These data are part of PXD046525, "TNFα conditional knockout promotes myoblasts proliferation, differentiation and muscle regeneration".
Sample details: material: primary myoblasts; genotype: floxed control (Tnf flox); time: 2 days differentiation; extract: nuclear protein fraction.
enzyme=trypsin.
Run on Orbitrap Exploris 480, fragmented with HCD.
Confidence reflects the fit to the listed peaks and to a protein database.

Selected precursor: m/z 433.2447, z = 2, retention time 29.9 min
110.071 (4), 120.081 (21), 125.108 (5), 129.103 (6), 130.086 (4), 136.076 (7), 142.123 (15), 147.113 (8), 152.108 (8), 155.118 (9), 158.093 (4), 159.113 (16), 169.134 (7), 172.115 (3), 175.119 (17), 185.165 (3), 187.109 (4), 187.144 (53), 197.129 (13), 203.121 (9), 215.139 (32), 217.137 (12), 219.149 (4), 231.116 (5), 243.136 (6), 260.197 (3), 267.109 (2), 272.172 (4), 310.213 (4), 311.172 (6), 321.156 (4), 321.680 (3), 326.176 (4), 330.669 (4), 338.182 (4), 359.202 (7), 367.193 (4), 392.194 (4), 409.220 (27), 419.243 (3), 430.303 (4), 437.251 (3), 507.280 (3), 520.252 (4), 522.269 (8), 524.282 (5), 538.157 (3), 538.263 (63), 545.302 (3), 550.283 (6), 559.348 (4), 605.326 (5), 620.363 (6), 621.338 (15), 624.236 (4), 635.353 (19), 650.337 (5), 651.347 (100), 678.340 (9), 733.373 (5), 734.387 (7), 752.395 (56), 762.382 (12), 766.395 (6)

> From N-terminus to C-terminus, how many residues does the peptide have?
Peptide length = 7 residues.

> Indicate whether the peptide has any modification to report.
No, there is none to report.

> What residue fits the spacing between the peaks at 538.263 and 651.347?
Measured gap 113.084 versus residue mass 113.084: a match to leucine or isoleucine (L/I).

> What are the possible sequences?
LTIEAYR
Assignment confidence: 0.99

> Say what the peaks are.
136.076 imm Y, 158.093 y1-NH3, 175.119 y1, 187.144 a2, 197.129 b2-H2O, 215.139 b2, 243.136 int. IE, 310.213 b3-H2O, 321.156 y2-NH3, 326.176 y5^2+, 338.182 y2, 392.194 y3-NH3, 409.220 y3, 520.252 y4-H2O, 538.263 y4, 651.347 y5, 734.387 y6-H2O, 752.395 y6
Further peaks fit a co-eluting peptide: VMLYPSR (2+), giving 231.116 b2, 359.202 y3, 522.269 y4, 635.353 y5, 766.395 y6